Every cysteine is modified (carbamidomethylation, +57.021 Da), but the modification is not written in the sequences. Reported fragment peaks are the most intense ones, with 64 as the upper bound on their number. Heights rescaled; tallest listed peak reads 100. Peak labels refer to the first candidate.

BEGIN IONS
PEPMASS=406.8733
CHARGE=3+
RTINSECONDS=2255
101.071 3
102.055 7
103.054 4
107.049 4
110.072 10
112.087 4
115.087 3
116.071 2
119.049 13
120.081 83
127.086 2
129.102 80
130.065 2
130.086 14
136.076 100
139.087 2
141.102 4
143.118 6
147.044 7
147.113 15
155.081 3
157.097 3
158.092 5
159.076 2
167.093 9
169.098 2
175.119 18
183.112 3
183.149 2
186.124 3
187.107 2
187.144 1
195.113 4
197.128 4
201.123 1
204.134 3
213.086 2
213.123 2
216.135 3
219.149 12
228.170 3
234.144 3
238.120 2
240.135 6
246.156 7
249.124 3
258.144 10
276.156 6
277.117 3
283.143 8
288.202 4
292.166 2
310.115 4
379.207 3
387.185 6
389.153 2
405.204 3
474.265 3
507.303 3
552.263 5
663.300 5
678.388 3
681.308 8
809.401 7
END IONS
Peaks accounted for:
immonium Y	136.08
immonium F	120.08
y1-H2O	129.10
y1	147.11
y1-NH3	130.09
y2-H2O	258.14
a2	283.14
y5	681.31
y6	809.40
immonium E	102.06
y3-H2O	387.19
y2	276.16
y4	552.26
y5-H2O	663.30
internal EF-CO	249.12
internal VK	228.17
internal EF	277.12
Sequence: YFVKEFEEK
Reliability: 99%
Runners-up: -
Modifications: none
Theoretical neutral mass: 1217.5968 Da
Precursor error: +1.0 ppm
Explained intensity: 64%
Protein match: Biogenesis of lysosome-related organelles complex 1 subunit 5 (BLOC1S5, Q8TDH9)
Position in protein: 59-67
Measured neutral mass: 1217.598 Da

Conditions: organism=Homo sapiens. Sample conditions: strain: HUVEC (primary human umbilical vein endothelial cells); material: endothelial cells; extract: cytoplasmic protein fraction; treatment: untreated control; method: Q Exactive, data-dependent acquisition, label-free. The digestion used trypsin. Fragment ions were generated by HCD.